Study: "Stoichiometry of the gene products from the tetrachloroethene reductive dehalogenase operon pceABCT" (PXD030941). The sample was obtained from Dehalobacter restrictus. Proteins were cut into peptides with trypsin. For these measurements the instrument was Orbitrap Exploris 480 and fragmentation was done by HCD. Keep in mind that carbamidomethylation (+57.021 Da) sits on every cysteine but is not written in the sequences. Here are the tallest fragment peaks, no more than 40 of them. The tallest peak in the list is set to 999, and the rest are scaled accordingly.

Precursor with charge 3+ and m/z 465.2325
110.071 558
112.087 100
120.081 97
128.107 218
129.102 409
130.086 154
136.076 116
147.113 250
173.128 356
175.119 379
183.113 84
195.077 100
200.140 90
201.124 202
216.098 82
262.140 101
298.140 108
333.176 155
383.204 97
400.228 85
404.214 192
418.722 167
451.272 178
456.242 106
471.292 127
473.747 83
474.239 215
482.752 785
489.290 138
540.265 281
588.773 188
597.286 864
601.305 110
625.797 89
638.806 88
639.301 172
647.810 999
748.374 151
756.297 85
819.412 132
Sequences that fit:
* VTNDQAFETGRR, 0.99
PTMs: none
Formula: C57H92N20O21
Calculated monoisotopic mass: 1392.6746 Da
Bonds covered: 8 of 11
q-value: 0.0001
Protein: Cysteine synthase (cysK, A0A857DKT0)
Residues: 244-255
Order not shown by the fragments: F7-E8, T9-R11
Matched peaks: imm. R-NH3 112.087 | imm. F 120.081 | a2 173.128 | y1 175.119 | b2-H2O 183.113 | b2 201.124 | int(TN) 216.098 | b3-NH3 298.140 | y6++ 383.204 | y7++ 418.722 | y8-H2O++ 473.747 | y8-NH3++ 474.239 | y8++ 482.752 | y4 489.290 | y9++ 540.265 | y10-NH3++ 588.773 | y10++ 597.286 | y5-NH3 601.305 | y11-H2O++ 638.806 | y11-NH3++ 639.301 | y11++ 647.810 | y6-NH3 748.374 | y7-NH3 819.412